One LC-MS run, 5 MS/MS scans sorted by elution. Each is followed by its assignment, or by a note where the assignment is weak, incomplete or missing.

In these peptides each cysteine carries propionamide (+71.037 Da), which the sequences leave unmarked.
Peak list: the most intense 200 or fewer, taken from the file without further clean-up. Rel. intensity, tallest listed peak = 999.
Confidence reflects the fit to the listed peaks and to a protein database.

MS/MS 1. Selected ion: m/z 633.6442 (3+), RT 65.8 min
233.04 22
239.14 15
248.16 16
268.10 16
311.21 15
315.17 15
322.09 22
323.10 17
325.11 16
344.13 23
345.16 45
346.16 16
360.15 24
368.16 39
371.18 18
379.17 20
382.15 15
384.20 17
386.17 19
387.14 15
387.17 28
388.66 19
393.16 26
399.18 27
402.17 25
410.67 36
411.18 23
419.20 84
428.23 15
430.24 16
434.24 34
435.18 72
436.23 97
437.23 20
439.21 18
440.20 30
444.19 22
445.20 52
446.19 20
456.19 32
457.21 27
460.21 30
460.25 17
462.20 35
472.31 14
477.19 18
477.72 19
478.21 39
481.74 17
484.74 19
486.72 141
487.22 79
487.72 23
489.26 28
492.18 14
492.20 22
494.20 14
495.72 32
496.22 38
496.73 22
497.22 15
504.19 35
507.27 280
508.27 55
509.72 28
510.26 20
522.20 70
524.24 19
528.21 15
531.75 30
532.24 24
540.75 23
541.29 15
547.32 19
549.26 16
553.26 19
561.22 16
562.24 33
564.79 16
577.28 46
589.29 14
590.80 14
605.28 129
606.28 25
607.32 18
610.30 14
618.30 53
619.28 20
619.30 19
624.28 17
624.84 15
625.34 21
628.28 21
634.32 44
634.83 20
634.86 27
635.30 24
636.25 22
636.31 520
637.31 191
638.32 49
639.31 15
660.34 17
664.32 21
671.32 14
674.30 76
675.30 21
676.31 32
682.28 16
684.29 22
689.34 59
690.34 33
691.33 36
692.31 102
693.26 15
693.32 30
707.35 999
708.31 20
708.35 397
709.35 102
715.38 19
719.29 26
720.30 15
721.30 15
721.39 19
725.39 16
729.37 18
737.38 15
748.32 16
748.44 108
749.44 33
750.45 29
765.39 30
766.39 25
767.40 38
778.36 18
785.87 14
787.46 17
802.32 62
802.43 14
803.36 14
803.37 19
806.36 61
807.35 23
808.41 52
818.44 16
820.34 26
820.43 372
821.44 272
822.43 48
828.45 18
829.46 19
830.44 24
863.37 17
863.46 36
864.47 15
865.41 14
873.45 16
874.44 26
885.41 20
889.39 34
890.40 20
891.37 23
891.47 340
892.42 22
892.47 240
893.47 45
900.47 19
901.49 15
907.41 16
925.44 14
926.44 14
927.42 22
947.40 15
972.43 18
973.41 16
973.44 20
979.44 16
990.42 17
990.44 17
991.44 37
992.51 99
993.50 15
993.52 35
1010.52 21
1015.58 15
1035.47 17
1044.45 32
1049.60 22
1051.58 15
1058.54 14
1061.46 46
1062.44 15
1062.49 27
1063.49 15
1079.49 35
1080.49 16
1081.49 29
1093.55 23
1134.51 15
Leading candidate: AVCM(ox)LSNTTAIAEAW(kyn)AR [85%]; alternatively other [15%]
Modified residues: oxidation on M4 and oxidation to kynurenine on W15 | Cleavages seen: 12 of 16
Ion assignments:
y3 +W(kyn)AR 436.23
y4 +A 507.27
y5 +E 636.31
y6 +A 707.35
y7 +I 820.43
y8 +A 891.47
y9 +T 992.51
y10 +T 1093.55
b3 +AVC 345.16
b4 +M(ox) 492.20
b5 +L 605.28
b6 +S 692.31
b7 +N 806.36
b8 +T 907.41
b10 +TA 1079.49
y3-17 419.20
y5-18 618.30
y5-17 619.28
y6-18 689.34
y7-18 802.43
y8-18 873.45
y8-17 874.44
y12-17^2+ 639.31
b6-18 674.30
b8-18 889.39
b9-18 990.44
b9-17 991.44
b10-18 1061.46
a5 577.28
a6 664.32
a7 778.36
int. LSN 315.17
int. CM(ox) 322.09
int. CM(ox)L 435.18
int. AEAW(kyn) 462.20
int. CM(ox)LS 522.20
y3 M+1 437.23
y4 M+1 508.27
b5 M+1 606.28
y5-18 M+1 619.30
y5 M+1 637.31
y5 M+2 638.32
b6-18 M+1 675.30
y6-18 M+1 690.34
b6 M+1 693.32
y6 M+1 708.35
y6 M+2 709.35
y7 M+1 821.44
y7 M+2 822.43
y8 M+1 892.47
y8 M+2 893.47
y9 M+1 993.52
b10 M+1 1080.49

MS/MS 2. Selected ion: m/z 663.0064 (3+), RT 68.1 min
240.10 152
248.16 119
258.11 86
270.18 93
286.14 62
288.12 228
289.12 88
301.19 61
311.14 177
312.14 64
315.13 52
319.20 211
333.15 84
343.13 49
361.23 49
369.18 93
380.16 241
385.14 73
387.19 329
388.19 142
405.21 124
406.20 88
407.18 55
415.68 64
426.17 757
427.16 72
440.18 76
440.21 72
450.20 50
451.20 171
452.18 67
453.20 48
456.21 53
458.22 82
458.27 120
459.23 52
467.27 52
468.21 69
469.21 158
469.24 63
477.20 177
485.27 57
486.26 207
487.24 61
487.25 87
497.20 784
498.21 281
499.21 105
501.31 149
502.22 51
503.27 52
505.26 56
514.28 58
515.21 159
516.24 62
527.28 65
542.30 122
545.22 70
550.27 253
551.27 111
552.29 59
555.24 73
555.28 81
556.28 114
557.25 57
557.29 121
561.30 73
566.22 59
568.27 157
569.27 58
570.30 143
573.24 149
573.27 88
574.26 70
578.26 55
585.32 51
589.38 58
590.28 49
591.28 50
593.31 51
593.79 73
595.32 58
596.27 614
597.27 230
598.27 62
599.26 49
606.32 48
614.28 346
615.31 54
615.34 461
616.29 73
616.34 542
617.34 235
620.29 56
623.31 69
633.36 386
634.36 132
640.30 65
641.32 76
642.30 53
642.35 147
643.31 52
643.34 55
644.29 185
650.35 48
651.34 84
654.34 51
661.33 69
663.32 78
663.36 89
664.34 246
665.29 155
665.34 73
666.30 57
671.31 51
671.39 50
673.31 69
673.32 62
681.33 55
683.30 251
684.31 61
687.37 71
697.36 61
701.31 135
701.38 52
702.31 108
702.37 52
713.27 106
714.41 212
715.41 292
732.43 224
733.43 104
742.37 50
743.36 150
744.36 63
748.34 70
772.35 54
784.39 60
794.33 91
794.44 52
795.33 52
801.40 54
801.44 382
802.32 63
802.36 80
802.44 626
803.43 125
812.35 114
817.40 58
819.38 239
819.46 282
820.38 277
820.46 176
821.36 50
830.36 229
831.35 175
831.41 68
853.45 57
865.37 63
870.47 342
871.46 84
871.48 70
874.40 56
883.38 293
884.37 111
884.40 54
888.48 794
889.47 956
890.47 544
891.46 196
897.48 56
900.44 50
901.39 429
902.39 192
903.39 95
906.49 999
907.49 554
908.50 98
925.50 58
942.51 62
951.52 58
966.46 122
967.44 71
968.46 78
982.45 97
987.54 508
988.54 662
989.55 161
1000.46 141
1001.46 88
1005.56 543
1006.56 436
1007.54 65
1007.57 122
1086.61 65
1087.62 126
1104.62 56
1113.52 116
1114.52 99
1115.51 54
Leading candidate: EQAN(-nh3)AVSEAVVSSVNTVATK [75%]; alternatively other [25%]
Ion assignments:
y2 +TK 248.16
y3 +A 319.20
y6 +NTV 633.36
y7 +V 732.43
y8 +S 819.46
y9 +S 906.49
y10 +V 1005.56
y11 +V 1104.62
b2 +EQ 258.11
b4 +AN(-nh3) 426.17
b5 +A 497.20
b6 +V 596.27
b7 +S 683.30
b8 +E 812.35
b9 +A 883.38
b10 +V 982.45
y3-18 301.19
y5-18 501.31
y6-18 615.34
y6-17 616.34
y7-18 714.41
y7-17 715.41
y8-18 801.44
y8-17 802.44
y9-18 888.48
y9-17 889.47
y10-18 987.54
y10-17 988.54
y11-18 1086.61
y11-17 1087.62
y14-18^2+ 687.37
b2-18 240.10
b3-18 311.14
b6-18 578.26
b7-18 665.29
b8-18 794.33
b9-18 865.37
a6 568.27
int. AVV 270.18
int. SEA 288.12
int. AVSE 387.19
int. SEA M+1 289.12
int. AVSE M+1 388.19
b4 M+1 427.16
b5 M+1 498.21
b5 M+2 499.21
b6 M+1 597.27
b6 M+2 598.27
y6 M+1 634.36
b7 M+1 684.31
y7 M+1 733.43
b8-18 M+1 795.33
y8 M+1 820.46
b9 M+1 884.37
y9-17 M+1 890.47
y9-17 M+2 891.46
y9 M+1 907.49
y9 M+2 908.50
y10-17 M+1 989.55
y10 M+1 1006.56
y10 M+2 1007.57

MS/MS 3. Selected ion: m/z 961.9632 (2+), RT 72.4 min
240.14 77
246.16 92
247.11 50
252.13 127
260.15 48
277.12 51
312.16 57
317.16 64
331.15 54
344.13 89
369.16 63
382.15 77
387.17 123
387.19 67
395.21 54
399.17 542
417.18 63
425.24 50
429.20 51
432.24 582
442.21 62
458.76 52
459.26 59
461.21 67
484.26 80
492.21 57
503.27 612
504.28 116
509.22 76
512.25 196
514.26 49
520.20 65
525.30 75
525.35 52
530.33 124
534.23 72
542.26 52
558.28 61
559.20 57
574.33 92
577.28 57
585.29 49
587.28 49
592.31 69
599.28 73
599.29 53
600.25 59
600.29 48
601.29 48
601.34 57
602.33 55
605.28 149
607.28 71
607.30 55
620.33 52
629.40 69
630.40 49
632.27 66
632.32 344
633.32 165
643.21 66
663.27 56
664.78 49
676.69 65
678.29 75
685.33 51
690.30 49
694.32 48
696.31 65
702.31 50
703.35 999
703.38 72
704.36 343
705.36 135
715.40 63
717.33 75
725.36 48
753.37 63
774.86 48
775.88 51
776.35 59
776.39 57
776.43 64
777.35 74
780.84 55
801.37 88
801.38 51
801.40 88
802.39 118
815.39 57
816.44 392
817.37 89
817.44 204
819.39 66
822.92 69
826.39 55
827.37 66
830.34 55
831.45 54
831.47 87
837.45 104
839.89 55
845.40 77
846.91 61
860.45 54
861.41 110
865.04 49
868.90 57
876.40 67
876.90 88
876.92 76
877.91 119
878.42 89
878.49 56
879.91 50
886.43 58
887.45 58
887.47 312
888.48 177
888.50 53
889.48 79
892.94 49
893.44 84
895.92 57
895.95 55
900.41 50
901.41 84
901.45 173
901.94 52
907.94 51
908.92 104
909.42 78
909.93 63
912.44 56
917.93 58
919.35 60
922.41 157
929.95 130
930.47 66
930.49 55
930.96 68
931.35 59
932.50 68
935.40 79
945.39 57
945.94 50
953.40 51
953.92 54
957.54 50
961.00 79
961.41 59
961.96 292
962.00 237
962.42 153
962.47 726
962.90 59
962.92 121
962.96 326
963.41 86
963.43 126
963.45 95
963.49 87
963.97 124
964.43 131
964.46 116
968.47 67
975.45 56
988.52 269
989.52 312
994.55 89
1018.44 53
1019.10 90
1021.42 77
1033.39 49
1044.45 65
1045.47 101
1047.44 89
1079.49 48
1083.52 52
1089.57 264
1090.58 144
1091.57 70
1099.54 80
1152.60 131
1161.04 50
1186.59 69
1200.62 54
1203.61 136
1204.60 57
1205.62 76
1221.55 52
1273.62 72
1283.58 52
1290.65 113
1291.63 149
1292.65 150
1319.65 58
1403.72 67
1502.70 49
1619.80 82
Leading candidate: (fo)-AVCM(ox)LSNTTAIAEAWAR [85%]; alternatively other [15%]
Modified residues: formylation on the N-terminus and oxidation on M4 | Cleavages seen: 14 of 16
Ion assignments:
y2 +AR 246.16
y3 +W 432.24
y4 +A 503.27
y5 +E 632.32
y6 +A 703.35
y7 +I 816.44
y8 +A 887.47
y9 +T 988.52
y10 +T 1089.57
y11 +N 1203.61
y12 +S 1290.65
y13 +L 1403.72
y14^2+ +M(ox) 775.88
y16^2+ +VC 912.44
b8 935.40
y11-17 1186.59
y12-17 1273.62
b9-18 1018.44
p^2+ 961.96
int. EAW 387.17
y5 M+1 633.32
y6 M+1 704.36
y6 M+2 705.36
y14^2+ M+1 776.39
y7 M+1 817.44
y8 M+1 888.48
y8 M+2 889.48
y9 M+1 989.52
y10 M+1 1090.58

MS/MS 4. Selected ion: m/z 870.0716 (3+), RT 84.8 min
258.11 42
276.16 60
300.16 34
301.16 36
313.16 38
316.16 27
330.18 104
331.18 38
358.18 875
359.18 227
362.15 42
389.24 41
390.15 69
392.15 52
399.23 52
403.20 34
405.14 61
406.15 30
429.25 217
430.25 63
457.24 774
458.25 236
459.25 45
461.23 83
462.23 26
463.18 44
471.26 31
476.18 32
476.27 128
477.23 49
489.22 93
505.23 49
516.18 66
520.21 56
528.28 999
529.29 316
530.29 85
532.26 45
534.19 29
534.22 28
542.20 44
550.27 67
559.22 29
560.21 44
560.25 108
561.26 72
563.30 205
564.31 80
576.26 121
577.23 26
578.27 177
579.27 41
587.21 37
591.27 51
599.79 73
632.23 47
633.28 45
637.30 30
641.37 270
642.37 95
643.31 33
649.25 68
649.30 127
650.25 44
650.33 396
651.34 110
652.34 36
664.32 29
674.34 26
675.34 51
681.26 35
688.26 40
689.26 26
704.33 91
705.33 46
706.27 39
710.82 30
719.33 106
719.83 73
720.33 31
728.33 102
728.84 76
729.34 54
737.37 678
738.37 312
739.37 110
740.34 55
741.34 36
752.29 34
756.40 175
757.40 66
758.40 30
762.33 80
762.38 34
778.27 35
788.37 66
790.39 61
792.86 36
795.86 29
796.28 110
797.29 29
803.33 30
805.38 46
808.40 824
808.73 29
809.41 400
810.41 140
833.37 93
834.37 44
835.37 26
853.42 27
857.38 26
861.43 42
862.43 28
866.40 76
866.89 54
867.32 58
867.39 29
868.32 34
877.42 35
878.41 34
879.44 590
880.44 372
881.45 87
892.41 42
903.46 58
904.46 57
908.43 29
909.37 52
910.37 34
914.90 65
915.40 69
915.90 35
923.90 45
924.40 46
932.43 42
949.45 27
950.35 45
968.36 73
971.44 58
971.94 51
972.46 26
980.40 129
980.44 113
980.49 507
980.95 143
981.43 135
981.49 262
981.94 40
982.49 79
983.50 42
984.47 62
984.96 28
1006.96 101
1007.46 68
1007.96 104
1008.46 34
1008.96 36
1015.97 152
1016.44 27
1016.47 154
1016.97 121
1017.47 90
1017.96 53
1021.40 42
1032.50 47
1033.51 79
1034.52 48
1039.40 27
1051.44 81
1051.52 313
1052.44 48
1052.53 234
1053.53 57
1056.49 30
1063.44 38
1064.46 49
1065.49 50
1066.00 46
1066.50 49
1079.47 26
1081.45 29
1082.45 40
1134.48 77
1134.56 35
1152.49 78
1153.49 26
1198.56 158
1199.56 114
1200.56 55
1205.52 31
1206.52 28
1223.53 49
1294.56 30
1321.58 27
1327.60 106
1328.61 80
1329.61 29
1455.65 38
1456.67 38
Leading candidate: (fo)-LCYVALDFEQEM(ox)ATAASSSSLEK [40%]; alternatively other [60%]
Ion assignments:
y2 +EK 276.16
y3 +L 389.24
y4 +S 476.27
y5 +S 563.30
y6 +S 650.33
y7 +S 737.37
y8 +A 808.40
y9 +A 879.44
y10 +T 980.49
y11 +A 1051.52
y12 +M(ox) 1198.56
y12^2+ 599.79
y13 +E 1327.60
y14 +Q 1455.65
y14^2+ 728.33
y15^2+ +E 792.86
y16^2+ +F 866.40
y17^2+ +D 923.90
y18^2+ +L 980.44
y19^2+ +A 1015.97
y20^2+ +V 1065.49
b4 578.27
b5 +A 649.30
b6 +L 762.38
b7 +D 877.42
y8-18 790.39
y9-18 861.43
y11-18 1033.51
y12-17^2+ 591.27
y14-18^2+ 719.33
y16-18^2+ 857.38
y17-18^2+ 914.90
y18-18^2+ 971.44
y19-18^2+ 1006.96
y20-18^2+ 1056.49
b4-18 560.25
a4 550.27
int. EQ 258.11
int. ALD 300.16
int. DFE 392.15
int. VALD 399.23
int. QEM(ox) 405.14
int. LDFE 505.23
int. DFEQ 520.21
int. EQEM(ox) 534.19
int. FEQE 534.22
b4-18 M+1 561.26
y5 M+1 564.31
b4 M+1 579.27
y14-18^2+ M+1 719.83
y14-18^2+ M+2 720.33
y14^2+ M+1 728.84
y14^2+ M+2 729.34
y7 M+1 738.37
y7 M+2 739.37
y8 M+1 809.41
y8 M+2 810.41
y9-18 M+1 862.43
y16^2+ M+1 866.89
y16^2+ M+2 867.39
y9 M+1 880.44
y9 M+2 881.45
y17-18^2+ M+1 915.40
y17-18^2+ M+2 915.90
y17^2+ M+1 924.40
y18-18^2+ M+1 971.94
y18^2+ M+1 980.95
y10 M+1 981.49
y10 M+2 982.49
y10 M+3 983.50
y19-18^2+ M+1 1007.46
y19-18^2+ M+2 1007.96
y19-18^2+ M+3 1008.46
y19^2+ M+1 1016.47
y19^2+ M+2 1016.97
y19^2+ M+3 1017.47
y11-18 M+1 1034.52
y11 M+1 1052.53
y11 M+2 1053.53
y20^2+ M+1 1066.00
y20^2+ M+2 1066.50
y12 M+1 1199.56
y12 M+2 1200.56
y13 M+1 1328.61
y13 M+2 1329.61

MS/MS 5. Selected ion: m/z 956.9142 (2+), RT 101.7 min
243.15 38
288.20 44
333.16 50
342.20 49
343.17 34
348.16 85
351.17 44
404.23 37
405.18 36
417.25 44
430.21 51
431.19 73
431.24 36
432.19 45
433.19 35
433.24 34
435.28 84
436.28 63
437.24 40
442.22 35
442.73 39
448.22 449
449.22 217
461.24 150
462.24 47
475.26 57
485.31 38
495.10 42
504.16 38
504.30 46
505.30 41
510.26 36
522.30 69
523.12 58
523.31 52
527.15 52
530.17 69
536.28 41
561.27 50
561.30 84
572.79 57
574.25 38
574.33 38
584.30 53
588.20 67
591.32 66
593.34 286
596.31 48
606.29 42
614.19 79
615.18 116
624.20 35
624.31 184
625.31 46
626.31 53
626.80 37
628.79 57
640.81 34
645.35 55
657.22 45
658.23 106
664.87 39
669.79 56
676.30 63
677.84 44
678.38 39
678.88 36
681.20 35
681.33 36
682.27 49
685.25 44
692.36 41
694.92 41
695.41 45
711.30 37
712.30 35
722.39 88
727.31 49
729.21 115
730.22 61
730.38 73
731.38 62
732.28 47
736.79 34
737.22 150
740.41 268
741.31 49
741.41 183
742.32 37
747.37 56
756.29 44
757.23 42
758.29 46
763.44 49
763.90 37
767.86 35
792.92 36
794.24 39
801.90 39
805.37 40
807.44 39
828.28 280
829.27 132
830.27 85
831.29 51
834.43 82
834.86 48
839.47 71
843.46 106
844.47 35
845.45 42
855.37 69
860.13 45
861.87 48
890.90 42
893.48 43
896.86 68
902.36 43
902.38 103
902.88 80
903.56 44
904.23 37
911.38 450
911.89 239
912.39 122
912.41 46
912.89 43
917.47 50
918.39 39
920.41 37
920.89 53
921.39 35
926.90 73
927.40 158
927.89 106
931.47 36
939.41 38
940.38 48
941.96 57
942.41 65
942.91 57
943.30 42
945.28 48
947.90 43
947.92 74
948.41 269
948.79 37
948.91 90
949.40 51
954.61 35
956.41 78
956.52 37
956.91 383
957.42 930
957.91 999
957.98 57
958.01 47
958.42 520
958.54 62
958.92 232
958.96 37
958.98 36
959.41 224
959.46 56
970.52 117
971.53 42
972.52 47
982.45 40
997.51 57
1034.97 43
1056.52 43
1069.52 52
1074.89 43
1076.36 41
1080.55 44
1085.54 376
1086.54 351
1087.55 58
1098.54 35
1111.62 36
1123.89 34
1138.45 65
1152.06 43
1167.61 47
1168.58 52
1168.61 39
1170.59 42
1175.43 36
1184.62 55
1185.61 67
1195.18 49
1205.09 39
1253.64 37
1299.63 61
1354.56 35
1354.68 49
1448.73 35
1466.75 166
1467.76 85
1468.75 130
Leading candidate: FGVEQDVDMVFASFIR and an iron(III) ion in place of three protons (+52.911 Da), position not fixed by the fragments [90%]
Ion assignments:
y2 +IR 288.20
y3 +F 435.28
y4 +S 522.30
y5 +A 593.34
y6 +F 740.41
y7 +V 839.47
y8 +M 970.52
y9 +D 1085.54
y10 +V 1184.62
y11 +D 1299.63
b5 614.19
b6 +D 729.21
b7 +V 828.28
b8 +D 943.30
y4-18 504.30
y6-18 722.39
y10-17 1167.61
y10-17^2+ 584.30
p-18^2+ 947.90
p-17^2+ 948.41
p^2+ 956.91
int. MVFA 449.22
b6 M+1 730.22
y6 M+1 741.41
b7 M+1 829.27
b7 M+2 830.27
p-17^2+ M+1 948.91
y8 M+1 971.53
y8 M+2 972.52
y9 M+1 1086.54
y9 M+2 1087.55
y10-17 M+1 1168.61
y10 M+1 1185.61

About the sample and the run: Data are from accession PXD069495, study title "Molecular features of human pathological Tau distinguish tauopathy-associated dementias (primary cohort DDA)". The sample was sourced from Homo sapiens. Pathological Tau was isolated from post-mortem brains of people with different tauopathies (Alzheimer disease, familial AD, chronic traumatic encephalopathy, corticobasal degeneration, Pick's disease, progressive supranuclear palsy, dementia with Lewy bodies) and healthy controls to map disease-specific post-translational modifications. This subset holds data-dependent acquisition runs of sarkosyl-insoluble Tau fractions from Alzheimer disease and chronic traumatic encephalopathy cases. Recorded for this sample: material: cerebral cortex; clinical group: chronic traumatic encephalopathy; extract: sarkosyl-insoluble fraction. Protein digestion was performed with trypsin. The peptides were measured on timsTOF Pro.